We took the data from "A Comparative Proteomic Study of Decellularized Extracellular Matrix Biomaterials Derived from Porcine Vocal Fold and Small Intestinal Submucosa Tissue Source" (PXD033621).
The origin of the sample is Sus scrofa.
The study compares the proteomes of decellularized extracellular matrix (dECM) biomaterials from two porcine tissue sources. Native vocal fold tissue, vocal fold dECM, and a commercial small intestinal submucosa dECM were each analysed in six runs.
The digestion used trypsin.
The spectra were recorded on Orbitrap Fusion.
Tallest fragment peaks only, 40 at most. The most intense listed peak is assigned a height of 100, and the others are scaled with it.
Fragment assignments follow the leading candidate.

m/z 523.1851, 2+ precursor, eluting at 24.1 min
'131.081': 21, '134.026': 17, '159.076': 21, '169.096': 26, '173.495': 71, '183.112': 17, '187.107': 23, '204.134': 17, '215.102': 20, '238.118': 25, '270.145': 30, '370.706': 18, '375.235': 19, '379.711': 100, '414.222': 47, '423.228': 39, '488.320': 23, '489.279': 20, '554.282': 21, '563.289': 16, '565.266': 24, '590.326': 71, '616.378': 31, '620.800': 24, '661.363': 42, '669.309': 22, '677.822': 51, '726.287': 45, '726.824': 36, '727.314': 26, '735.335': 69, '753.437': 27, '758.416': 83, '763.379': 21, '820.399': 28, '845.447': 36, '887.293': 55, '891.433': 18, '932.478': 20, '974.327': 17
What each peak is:
mz,ion
204.13,y2 +GK
565.27,y5 +C[+58.0055]SL
726.29,y6 +C[+58.0055]
887.29,y7 +C[+58.0055]
974.33,y8 +S
159.08,b2 +AS
187.11,y2-NH3
131.08,a2
Possible identities:
  ASC[+58.0055]C[+58.0055]C[+58.0055]SLGK 0.99
Intensity explained: 17%
Cleavages seen: 5 of 8
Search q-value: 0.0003
Order taken from the database: C5-L7, G8-K9
Looks chimeric with: VDNDENEHQLSLR, 3+, precursor 523.58. Ions: b2 215.10, y3 375.24, y4 488.32, y5 616.38, y6 753.44